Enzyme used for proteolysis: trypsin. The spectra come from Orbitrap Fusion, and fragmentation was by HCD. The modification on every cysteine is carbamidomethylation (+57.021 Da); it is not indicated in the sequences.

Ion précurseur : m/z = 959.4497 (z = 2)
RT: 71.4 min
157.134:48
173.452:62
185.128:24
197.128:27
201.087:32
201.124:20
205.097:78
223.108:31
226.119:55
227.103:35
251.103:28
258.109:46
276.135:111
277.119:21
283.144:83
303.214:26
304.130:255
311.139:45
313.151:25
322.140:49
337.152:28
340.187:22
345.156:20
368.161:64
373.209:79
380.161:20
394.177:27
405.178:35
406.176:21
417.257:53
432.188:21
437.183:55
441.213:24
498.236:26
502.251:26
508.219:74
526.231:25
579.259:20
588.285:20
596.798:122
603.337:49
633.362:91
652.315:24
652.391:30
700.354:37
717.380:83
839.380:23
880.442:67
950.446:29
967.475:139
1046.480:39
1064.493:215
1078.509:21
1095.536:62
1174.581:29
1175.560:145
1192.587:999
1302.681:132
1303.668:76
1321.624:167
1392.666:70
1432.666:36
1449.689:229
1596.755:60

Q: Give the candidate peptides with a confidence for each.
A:
- ASYFGAEPQSYNWNRK, 0.99

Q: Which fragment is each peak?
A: 201.087 [AE internal], 205.097 [FG internal], 223.108 [SY-CO internal], 226.119 [PQ internal], 227.103 [EP internal], 251.103 [SY internal], 258.109 [GAE internal], 276.135 [FGA internal], 283.144 [YF-CO internal], 303.214 [y2], 304.130 [b3-H2O], 311.139 [YF internal], 313.151 [PQS internal], 322.140 [b3], 368.161 [YFG internal], 405.178 [FGAE internal], 417.257 [y3], 498.236 [a5], 508.219 [b5-H2O], 526.231 [b5], 579.259 [b6-H2O], 588.285 [y9-NH3 2+], 596.798 [y9 2+], 603.337 [y4], 652.315 [y10-H2O 2+], 700.354 [y5-NH3], 717.380 [y5], 880.442 [y6], 950.446 [precursor-H2O 2+], 967.475 [y7], 1078.509 [y8-NH3], 1095.536 [y8], 1174.581 [y9-H2O], 1175.560 [y9-NH3], 1192.587 [y9], 1321.624 [y10], 1392.666 [y11], 1432.666 [y12-NH3], 1449.689 [y12], 1596.755 [y13]

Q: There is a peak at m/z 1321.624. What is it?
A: The signal at m/z 1321.624 is annotated y10: the last 10 residues (EPQSYNWNRK), charge 1+.

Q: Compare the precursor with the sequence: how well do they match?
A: Calculation gives m/z 959.4476, hence an error of +2.2 ppm.